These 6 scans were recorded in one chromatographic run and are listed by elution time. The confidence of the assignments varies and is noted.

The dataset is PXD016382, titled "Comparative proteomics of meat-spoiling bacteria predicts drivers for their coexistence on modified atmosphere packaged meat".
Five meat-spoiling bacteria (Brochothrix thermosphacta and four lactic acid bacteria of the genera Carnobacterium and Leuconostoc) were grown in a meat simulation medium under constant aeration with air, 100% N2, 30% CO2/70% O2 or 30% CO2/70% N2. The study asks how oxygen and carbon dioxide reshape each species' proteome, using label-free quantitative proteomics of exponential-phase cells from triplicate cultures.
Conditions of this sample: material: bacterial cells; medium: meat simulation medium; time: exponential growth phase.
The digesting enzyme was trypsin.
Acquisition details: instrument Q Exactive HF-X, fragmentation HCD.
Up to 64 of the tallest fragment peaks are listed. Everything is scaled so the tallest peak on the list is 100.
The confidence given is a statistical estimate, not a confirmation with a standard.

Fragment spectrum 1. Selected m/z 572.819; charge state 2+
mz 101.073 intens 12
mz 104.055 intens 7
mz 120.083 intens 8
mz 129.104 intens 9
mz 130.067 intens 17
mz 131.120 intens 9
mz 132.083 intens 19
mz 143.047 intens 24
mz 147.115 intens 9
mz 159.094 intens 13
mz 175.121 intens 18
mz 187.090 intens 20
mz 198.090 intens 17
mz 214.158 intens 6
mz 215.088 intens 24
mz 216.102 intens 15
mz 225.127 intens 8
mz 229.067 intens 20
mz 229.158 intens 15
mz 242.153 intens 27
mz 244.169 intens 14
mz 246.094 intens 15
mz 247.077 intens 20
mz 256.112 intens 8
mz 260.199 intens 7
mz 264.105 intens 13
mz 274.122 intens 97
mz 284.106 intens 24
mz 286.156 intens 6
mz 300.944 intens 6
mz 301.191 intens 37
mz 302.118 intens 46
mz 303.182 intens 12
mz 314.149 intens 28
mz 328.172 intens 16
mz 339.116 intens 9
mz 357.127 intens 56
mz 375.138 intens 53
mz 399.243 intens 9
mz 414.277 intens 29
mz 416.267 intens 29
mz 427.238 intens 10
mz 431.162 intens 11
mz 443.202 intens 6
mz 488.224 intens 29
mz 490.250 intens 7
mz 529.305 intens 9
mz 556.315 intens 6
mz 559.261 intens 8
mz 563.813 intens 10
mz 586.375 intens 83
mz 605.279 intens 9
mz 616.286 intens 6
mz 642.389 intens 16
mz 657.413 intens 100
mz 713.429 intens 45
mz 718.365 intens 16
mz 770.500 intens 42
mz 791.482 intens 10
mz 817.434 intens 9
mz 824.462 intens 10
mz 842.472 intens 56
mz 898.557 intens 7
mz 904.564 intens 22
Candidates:
- [Formyl]-MSQLAGIIQR	0.65
- MS[Formyl]QLAGIIQR	0.25
Peaks accounted for under the best match:
mz 101.073 intens 12 = Q immonium
mz 104.055 intens 7 = M immonium
mz 120.083 intens 8 = ?
mz 129.104 intens 9 = ?
mz 130.067 intens 17 = ?
mz 131.120 intens 9 = ?
mz 132.083 intens 19 = ?
mz 143.047 intens 24 = ?
mz 147.115 intens 9 = ?
mz 159.094 intens 13 = ?
mz 175.121 intens 18 = y1
mz 187.090 intens 20 = ?
mz 198.090 intens 17 = ?
mz 214.158 intens 6 = ?
mz 215.088 intens 24 = ?
mz 216.102 intens 15 = ?
mz 225.127 intens 8 = ?
mz 229.067 intens 20 = b2-H2O
mz 229.158 intens 15 = ?
mz 242.153 intens 27 = int LAG
mz 244.169 intens 14 = ?
mz 246.094 intens 15 = ?
mz 247.077 intens 20 = b2
mz 256.112 intens 8 = ?
mz 260.199 intens 7 = ?
mz 264.105 intens 13 = ?
mz 274.122 intens 97 = ?
mz 284.106 intens 24 = ?
mz 286.156 intens 6 = y2-NH3
mz 300.944 intens 6 = ?
mz 301.191 intens 37 = ?
mz 302.118 intens 46 = ?
mz 303.182 intens 12 = y2
mz 314.149 intens 28 = ?
mz 328.172 intens 16 = ?
mz 339.116 intens 9 = ?
mz 357.127 intens 56 = b3-H2O
mz 375.138 intens 53 = b3
mz 399.243 intens 9 = y3-NH3
mz 414.277 intens 29 = ?
mz 416.267 intens 29 = y3
mz 427.238 intens 10 = ?
mz 431.162 intens 11 = ?
mz 443.202 intens 6 = ?
mz 488.224 intens 29 = b4
mz 490.250 intens 7 = ?
mz 529.305 intens 9 = ?
mz 556.315 intens 6 = ?
mz 559.261 intens 8 = b5
mz 563.813 intens 10 = precursor-H2O²⁺
mz 586.375 intens 83 = y5
mz 605.279 intens 9 = ?
mz 616.286 intens 6 = b6
mz 642.389 intens 16 = ?
mz 657.413 intens 100 = y6
mz 713.429 intens 45 = ?
mz 718.365 intens 16 = ?
mz 770.500 intens 42 = y7
mz 791.482 intens 10 = ?
mz 817.434 intens 9 = ?
mz 824.462 intens 10 = ?
mz 842.472 intens 56 = ?
mz 898.557 intens 7 = y8
mz 904.564 intens 22 = ?

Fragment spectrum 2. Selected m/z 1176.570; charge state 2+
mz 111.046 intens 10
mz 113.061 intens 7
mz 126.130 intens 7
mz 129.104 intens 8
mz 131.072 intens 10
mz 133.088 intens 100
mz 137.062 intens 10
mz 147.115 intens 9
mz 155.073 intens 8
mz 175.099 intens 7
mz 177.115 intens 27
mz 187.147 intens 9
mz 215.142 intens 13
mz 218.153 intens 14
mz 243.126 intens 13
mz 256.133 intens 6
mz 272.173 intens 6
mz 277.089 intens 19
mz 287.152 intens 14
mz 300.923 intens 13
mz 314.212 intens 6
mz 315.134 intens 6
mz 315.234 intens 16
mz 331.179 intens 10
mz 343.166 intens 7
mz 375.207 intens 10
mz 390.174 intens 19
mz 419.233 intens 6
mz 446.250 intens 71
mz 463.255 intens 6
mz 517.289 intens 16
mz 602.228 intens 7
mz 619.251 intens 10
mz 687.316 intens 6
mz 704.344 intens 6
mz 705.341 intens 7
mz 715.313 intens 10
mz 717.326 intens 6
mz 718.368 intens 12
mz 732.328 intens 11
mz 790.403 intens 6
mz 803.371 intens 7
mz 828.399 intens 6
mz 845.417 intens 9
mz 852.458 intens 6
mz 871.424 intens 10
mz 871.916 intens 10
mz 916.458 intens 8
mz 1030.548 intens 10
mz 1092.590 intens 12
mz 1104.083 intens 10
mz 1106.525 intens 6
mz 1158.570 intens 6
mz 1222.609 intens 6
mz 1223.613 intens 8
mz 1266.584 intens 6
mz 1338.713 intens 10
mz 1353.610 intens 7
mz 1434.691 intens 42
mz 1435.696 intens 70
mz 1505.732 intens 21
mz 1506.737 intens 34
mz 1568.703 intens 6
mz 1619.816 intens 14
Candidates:
- M[Oxidation]ELNDLLAPDN[Deamidated]YNIVDDIEK selected as M+1	0.35
- M[Oxidation]ELNDLLAPDNYN[Deamidated]IVDDIEK selected as M+1	0.35
- M[Oxidation]ELNDLLAPDNYNIVDDIEK selected as M+2	0.20
Peaks accounted for under the best match:
mz 111.046 intens 10 = ?
mz 113.061 intens 7 = ?
mz 126.130 intens 7 = ?
mz 129.104 intens 8 = y1-H2O
mz 131.072 intens 10 = ?
mz 133.088 intens 100 = ?
mz 137.062 intens 10 = ?
mz 147.115 intens 9 = y1
mz 155.073 intens 8 = ?
mz 175.099 intens 7 = ?
mz 177.115 intens 27 = ?
mz 187.147 intens 9 = ?
mz 215.142 intens 13 = ?
mz 218.153 intens 14 = ?
mz 243.126 intens 13 = ?
mz 256.133 intens 6 = ?
mz 272.173 intens 6 = ?
mz 277.089 intens 19 = b2
mz 287.152 intens 14 = ?
mz 300.923 intens 13 = ?
mz 314.212 intens 6 = ?
mz 315.134 intens 6 = ?
mz 315.234 intens 16 = ?
mz 331.179 intens 10 = ?
mz 343.166 intens 7 = ?
mz 375.207 intens 10 = ?
mz 390.174 intens 19 = b3
mz 419.233 intens 6 = ?
mz 446.250 intens 71 = ?
mz 463.255 intens 6 = ?
mz 517.289 intens 16 = ?
mz 602.228 intens 7 = b5-NH3
mz 619.251 intens 10 = b5
mz 687.316 intens 6 = ?
mz 704.344 intens 6 = ?
mz 705.341 intens 7 = ?
mz 715.313 intens 10 = b6-NH3
mz 717.326 intens 6 = ?
mz 718.368 intens 12 = y6
mz 732.328 intens 11 = b6
mz 790.403 intens 6 = ?
mz 803.371 intens 7 = ?
mz 828.399 intens 6 = b7-NH3
mz 845.417 intens 9 = b7
mz 852.458 intens 6 = b8-CH4SO
mz 871.424 intens 10 = ?
mz 871.916 intens 10 = ?
mz 916.458 intens 8 = b8
mz 1030.548 intens 10 = ?
mz 1092.590 intens 12 = ?
mz 1104.083 intens 10 = ?
mz 1106.525 intens 6 = ?
mz 1158.570 intens 6 = ?
mz 1222.609 intens 6 = ?
mz 1223.613 intens 8 = ?
mz 1266.584 intens 6 = ?
mz 1338.713 intens 10 = ?
mz 1353.610 intens 7 = ?
mz 1434.691 intens 42 = ?
mz 1435.696 intens 70 = y12
mz 1505.732 intens 21 = ?
mz 1506.737 intens 34 = ?
mz 1568.703 intens 6 = ?
mz 1619.816 intens 14 = y14

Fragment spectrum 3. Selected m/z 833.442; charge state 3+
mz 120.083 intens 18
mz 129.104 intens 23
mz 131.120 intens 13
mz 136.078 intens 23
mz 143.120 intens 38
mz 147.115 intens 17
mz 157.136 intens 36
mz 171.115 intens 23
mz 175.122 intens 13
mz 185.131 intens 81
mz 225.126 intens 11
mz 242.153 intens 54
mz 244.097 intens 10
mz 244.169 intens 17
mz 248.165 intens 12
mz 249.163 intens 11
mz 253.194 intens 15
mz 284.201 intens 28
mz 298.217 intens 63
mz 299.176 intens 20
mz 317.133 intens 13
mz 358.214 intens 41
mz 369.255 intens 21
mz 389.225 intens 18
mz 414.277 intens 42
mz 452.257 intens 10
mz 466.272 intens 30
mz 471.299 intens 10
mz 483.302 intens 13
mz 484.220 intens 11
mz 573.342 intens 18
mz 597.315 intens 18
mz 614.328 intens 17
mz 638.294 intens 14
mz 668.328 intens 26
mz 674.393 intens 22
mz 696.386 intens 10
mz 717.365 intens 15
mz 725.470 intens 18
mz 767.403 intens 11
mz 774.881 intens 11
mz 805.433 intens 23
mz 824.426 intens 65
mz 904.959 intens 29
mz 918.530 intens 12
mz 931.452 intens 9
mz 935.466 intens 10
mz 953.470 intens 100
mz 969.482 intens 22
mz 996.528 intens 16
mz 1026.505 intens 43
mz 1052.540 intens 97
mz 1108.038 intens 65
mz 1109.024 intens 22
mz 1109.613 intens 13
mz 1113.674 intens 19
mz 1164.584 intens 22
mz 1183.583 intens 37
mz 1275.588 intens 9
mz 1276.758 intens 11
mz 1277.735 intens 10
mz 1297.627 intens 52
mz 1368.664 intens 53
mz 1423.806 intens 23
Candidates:
- KMEQEWVTNELINTFYLPNK selected as M+1	0.75
- another sequence or form	0.25
Peaks accounted for:
mz 120.083 intens 18 = F immonium
mz 129.104 intens 23 = y1-H2O
mz 131.120 intens 13 = ?
mz 136.078 intens 23 = Y immonium
mz 143.120 intens 38 = ?
mz 147.115 intens 17 = y1
mz 157.136 intens 36 = ?
mz 171.115 intens 23 = ?
mz 175.122 intens 13 = ?
mz 185.131 intens 81 = ?
mz 225.126 intens 11 = ?
mz 242.153 intens 54 = ?
mz 244.097 intens 10 = ?
mz 244.169 intens 17 = ?
mz 248.165 intens 12 = ?
mz 249.163 intens 11 = ?
mz 253.194 intens 15 = ?
mz 284.201 intens 28 = ?
mz 298.217 intens 63 = ?
mz 299.176 intens 20 = ?
mz 317.133 intens 13 = ?
mz 358.214 intens 41 = y3
mz 369.255 intens 21 = ?
mz 389.225 intens 18 = ?
mz 414.277 intens 42 = ?
mz 452.257 intens 10 = ?
mz 466.272 intens 30 = ?
mz 471.299 intens 10 = y4
mz 483.302 intens 13 = ?
mz 484.220 intens 11 = ?
mz 573.342 intens 18 = ?
mz 597.315 intens 18 = ?
mz 614.328 intens 17 = ?
mz 638.294 intens 14 = b10²⁺
mz 668.328 intens 26 = ?
mz 674.393 intens 22 = ?
mz 696.386 intens 10 = ?
mz 717.365 intens 15 = ?
mz 725.470 intens 18 = ?
mz 767.403 intens 11 = ?
mz 774.881 intens 11 = ?
mz 805.433 intens 23 = ?
mz 824.426 intens 65 = ?
mz 904.959 intens 29 = ?
mz 918.530 intens 12 = ?
mz 931.452 intens 9 = b7
mz 935.466 intens 10 = ?
mz 953.470 intens 100 = ?
mz 969.482 intens 22 = ?
mz 996.528 intens 16 = y8
mz 1026.505 intens 43 = ?
mz 1052.540 intens 97 = ?
mz 1108.038 intens 65 = ?
mz 1109.024 intens 22 = ?
mz 1109.613 intens 13 = y9
mz 1113.674 intens 19 = ?
mz 1164.584 intens 22 = ?
mz 1183.583 intens 37 = ?
mz 1275.588 intens 9 = b10
mz 1276.758 intens 11 = ?
mz 1277.735 intens 10 = ?
mz 1297.627 intens 52 = ?
mz 1368.664 intens 53 = ?
mz 1423.806 intens 23 = ?

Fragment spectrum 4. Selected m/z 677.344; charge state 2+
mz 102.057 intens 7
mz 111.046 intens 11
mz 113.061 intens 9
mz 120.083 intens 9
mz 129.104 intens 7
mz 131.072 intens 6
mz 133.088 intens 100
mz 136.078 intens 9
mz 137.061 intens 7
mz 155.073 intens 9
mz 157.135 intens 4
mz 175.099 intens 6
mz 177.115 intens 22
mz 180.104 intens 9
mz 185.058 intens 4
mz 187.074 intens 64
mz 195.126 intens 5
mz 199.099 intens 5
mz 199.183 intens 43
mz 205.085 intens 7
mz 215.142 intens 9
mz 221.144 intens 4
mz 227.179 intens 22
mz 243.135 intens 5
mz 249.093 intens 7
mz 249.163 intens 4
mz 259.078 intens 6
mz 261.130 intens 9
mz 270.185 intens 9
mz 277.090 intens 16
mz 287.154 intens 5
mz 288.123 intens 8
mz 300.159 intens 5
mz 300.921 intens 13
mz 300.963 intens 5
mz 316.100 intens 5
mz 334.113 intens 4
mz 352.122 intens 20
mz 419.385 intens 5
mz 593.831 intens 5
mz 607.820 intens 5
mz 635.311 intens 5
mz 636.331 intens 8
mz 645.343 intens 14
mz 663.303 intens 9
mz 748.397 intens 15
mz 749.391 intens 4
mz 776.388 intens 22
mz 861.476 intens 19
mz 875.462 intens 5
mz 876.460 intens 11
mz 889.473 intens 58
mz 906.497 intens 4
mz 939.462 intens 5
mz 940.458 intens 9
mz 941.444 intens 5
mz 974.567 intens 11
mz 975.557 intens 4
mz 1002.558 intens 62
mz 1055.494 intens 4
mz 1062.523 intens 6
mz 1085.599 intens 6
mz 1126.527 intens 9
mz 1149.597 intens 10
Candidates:
- LLADPELLLM[Oxidation]EG with an aluminium ion in place of three protons (+23.958 Da) (unlocalised)	0.90
Peaks accounted for:
mz 102.057 intens 7 = E immonium
mz 111.046 intens 11 = ?
mz 113.061 intens 9 = ?
mz 120.083 intens 9 = ?
mz 129.104 intens 7 = ?
mz 131.072 intens 6 = ?
mz 133.088 intens 100 = ?
mz 136.078 intens 9 = ?
mz 137.061 intens 7 = ?
mz 155.073 intens 9 = ?
mz 157.135 intens 4 = ?
mz 175.099 intens 6 = ?
mz 177.115 intens 22 = ?
mz 180.104 intens 9 = ?
mz 185.058 intens 4 = ?
mz 187.074 intens 64 = y2-H2O
mz 195.126 intens 5 = ?
mz 199.099 intens 5 = ?
mz 199.183 intens 43 = a2
mz 205.085 intens 7 = y2
mz 215.142 intens 9 = ?
mz 221.144 intens 4 = ?
mz 227.179 intens 22 = b2
mz 243.135 intens 5 = ?
mz 249.093 intens 7 = ?
mz 249.163 intens 4 = ?
mz 259.078 intens 6 = ?
mz 261.130 intens 9 = ?
mz 270.185 intens 9 = ?
mz 277.090 intens 16 = ?
mz 287.154 intens 5 = ?
mz 288.123 intens 8 = y3-CH4SO
mz 300.159 intens 5 = int LAD
mz 300.921 intens 13 = ?
mz 300.963 intens 5 = ?
mz 316.100 intens 5 = ?
mz 334.113 intens 4 = y3-H2O
mz 352.122 intens 20 = y3
mz 419.385 intens 5 = ?
mz 593.831 intens 5 = ?
mz 607.820 intens 5 = ?
mz 635.311 intens 5 = a6
mz 636.331 intens 8 = ?
mz 645.343 intens 14 = precursor-CH4SO²⁺
mz 663.303 intens 9 = b6
mz 748.397 intens 15 = a7
mz 749.391 intens 4 = ?
mz 776.388 intens 22 = b7
mz 861.476 intens 19 = a8
mz 875.462 intens 5 = ?
mz 876.460 intens 11 = ?
mz 889.473 intens 58 = b8
mz 906.497 intens 4 = ?
mz 939.462 intens 5 = ?
mz 940.458 intens 9 = ?
mz 941.444 intens 5 = y8
mz 974.567 intens 11 = a9
mz 975.557 intens 4 = ?
mz 1002.558 intens 62 = b9
mz 1055.494 intens 4 = ?
mz 1062.523 intens 6 = ?
mz 1085.599 intens 6 = b10-CH4SO
mz 1126.527 intens 9 = ?
mz 1149.597 intens 10 = b10

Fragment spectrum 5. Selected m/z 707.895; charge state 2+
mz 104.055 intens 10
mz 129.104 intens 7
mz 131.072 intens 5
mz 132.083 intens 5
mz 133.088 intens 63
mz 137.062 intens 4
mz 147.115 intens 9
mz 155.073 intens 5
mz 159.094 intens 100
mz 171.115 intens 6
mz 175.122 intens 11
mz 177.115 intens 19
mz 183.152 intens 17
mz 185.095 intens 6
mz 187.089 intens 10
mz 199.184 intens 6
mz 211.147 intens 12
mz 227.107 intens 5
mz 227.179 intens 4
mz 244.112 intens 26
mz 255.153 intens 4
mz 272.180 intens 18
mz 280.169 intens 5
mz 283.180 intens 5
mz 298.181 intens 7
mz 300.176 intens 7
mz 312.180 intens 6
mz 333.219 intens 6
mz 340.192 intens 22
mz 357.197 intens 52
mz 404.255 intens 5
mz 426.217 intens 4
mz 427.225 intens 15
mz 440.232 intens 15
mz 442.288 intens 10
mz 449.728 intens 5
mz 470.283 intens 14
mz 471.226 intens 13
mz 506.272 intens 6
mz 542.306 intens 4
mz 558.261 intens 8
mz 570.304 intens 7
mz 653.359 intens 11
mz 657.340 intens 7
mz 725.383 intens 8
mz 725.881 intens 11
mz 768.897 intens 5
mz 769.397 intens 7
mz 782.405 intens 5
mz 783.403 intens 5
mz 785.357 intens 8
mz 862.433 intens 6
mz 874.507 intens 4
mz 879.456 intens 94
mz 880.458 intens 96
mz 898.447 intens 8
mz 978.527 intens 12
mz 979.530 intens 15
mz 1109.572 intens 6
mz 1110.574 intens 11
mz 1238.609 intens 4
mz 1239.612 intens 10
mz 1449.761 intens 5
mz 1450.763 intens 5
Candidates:
- M[Oxidation]ALNIED[Dehydrated]IIASVK	0.20
- M[Oxidation]ALNIE[Dehydrated]DIIASVK	0.10
- another sequence or form	0.70
Peaks accounted for under the best match:
mz 104.055 intens 10 = M immonium
mz 129.104 intens 7 = y1-H2O
mz 131.072 intens 5 = ?
mz 132.083 intens 5 = ?
mz 133.088 intens 63 = ?
mz 137.062 intens 4 = ?
mz 147.115 intens 9 = y1
mz 155.073 intens 5 = ?
mz 159.094 intens 100 = ?
mz 171.115 intens 6 = ?
mz 175.122 intens 11 = ?
mz 177.115 intens 19 = ?
mz 183.152 intens 17 = ?
mz 185.095 intens 6 = ?
mz 187.089 intens 10 = ?
mz 199.184 intens 6 = ?
mz 211.147 intens 12 = ?
mz 227.107 intens 5 = ?
mz 227.179 intens 4 = ?
mz 244.112 intens 26 = ?
mz 255.153 intens 4 = ?
mz 272.180 intens 18 = ?
mz 280.169 intens 5 = ?
mz 283.180 intens 5 = ?
mz 298.181 intens 7 = ?
mz 300.176 intens 7 = ?
mz 312.180 intens 6 = ?
mz 333.219 intens 6 = y3
mz 340.192 intens 22 = ?
mz 357.197 intens 52 = ?
mz 404.255 intens 5 = y4
mz 426.217 intens 4 = ?
mz 427.225 intens 15 = ?
mz 440.232 intens 15 = ?
mz 442.288 intens 10 = ?
mz 449.728 intens 5 = ?
mz 470.283 intens 14 = ?
mz 471.226 intens 13 = ?
mz 506.272 intens 6 = ?
mz 542.306 intens 4 = y10²⁺
mz 558.261 intens 8 = ?
mz 570.304 intens 7 = ?
mz 653.359 intens 11 = ?
mz 657.340 intens 7 = ?
mz 725.383 intens 8 = ?
mz 725.881 intens 11 = ?
mz 768.897 intens 5 = ?
mz 769.397 intens 7 = ?
mz 782.405 intens 5 = ?
mz 783.403 intens 5 = ?
mz 785.357 intens 8 = b7
mz 862.433 intens 6 = ?
mz 874.507 intens 4 = ?
mz 879.456 intens 94 = ?
mz 880.458 intens 96 = ?
mz 898.447 intens 8 = b8
mz 978.527 intens 12 = ?
mz 979.530 intens 15 = ?
mz 1109.572 intens 6 = ?
mz 1110.574 intens 11 = ?
mz 1238.609 intens 4 = ?
mz 1239.612 intens 10 = ?
mz 1449.761 intens 5 = ?
mz 1450.763 intens 5 = ?

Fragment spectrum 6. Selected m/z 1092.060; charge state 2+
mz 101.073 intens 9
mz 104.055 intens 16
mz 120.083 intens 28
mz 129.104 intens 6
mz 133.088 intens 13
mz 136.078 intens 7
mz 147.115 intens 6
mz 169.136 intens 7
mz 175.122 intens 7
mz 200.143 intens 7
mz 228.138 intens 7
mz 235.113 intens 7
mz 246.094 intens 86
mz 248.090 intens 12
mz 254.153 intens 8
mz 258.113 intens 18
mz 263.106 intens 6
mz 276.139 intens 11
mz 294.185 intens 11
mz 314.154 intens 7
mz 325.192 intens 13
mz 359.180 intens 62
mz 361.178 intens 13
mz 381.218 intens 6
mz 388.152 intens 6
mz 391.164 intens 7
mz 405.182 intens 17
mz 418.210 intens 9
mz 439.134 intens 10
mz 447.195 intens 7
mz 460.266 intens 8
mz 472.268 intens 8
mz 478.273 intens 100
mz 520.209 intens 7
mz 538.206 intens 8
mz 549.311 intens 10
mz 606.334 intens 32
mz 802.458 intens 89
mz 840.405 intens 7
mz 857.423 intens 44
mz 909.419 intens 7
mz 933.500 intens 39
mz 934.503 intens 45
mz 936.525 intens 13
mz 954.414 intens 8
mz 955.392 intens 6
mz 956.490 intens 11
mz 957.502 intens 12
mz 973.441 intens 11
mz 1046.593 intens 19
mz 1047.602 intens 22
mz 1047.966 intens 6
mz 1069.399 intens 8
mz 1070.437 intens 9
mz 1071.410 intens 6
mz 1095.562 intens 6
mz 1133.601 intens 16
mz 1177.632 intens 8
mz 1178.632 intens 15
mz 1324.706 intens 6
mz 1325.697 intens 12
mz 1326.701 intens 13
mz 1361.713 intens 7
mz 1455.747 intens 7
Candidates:
- DYC[Carbamidomethyl]VIAVDLPGFGESEILGK selected as M+1	0.35
- another sequence or form	0.65
Peaks accounted for:
mz 101.073 intens 9 = ?
mz 104.055 intens 16 = ?
mz 120.083 intens 28 = F immonium
mz 129.104 intens 6 = y1-H2O
mz 133.088 intens 13 = ?
mz 136.078 intens 7 = Y immonium
mz 147.115 intens 6 = y1
mz 169.136 intens 7 = ?
mz 175.122 intens 7 = ?
mz 200.143 intens 7 = ?
mz 228.138 intens 7 = ?
mz 235.113 intens 7 = ?
mz 246.094 intens 86 = ?
mz 248.090 intens 12 = ?
mz 254.153 intens 8 = ?
mz 258.113 intens 18 = ?
mz 263.106 intens 6 = ?
mz 276.139 intens 11 = ?
mz 294.185 intens 11 = ?
mz 314.154 intens 7 = ?
mz 325.192 intens 13 = ?
mz 359.180 intens 62 = ?
mz 361.178 intens 13 = ?
mz 381.218 intens 6 = ?
mz 388.152 intens 6 = ?
mz 391.164 intens 7 = ?
mz 405.182 intens 17 = ?
mz 418.210 intens 9 = ?
mz 439.134 intens 10 = b3
mz 447.195 intens 7 = ?
mz 460.266 intens 8 = ?
mz 472.268 intens 8 = ?
mz 478.273 intens 100 = ?
mz 520.209 intens 7 = ?
mz 538.206 intens 8 = b4
mz 549.311 intens 10 = ?
mz 606.334 intens 32 = ?
mz 802.458 intens 89 = ?
mz 840.405 intens 7 = ?
mz 857.423 intens 44 = ?
mz 909.419 intens 7 = ?
mz 933.500 intens 39 = ?
mz 934.503 intens 45 = ?
mz 936.525 intens 13 = ?
mz 954.414 intens 8 = ?
mz 955.392 intens 6 = ?
mz 956.490 intens 11 = ?
mz 957.502 intens 12 = ?
mz 973.441 intens 11 = ?
mz 1046.593 intens 19 = ?
mz 1047.602 intens 22 = ?
mz 1047.966 intens 6 = ?
mz 1069.399 intens 8 = ?
mz 1070.437 intens 9 = ?
mz 1071.410 intens 6 = ?
mz 1095.562 intens 6 = ?
mz 1133.601 intens 16 = y11
mz 1177.632 intens 8 = ?
mz 1178.632 intens 15 = ?
mz 1324.706 intens 6 = ?
mz 1325.697 intens 12 = ?
mz 1326.701 intens 13 = ?
mz 1361.713 intens 7 = y13
mz 1455.747 intens 7 = ?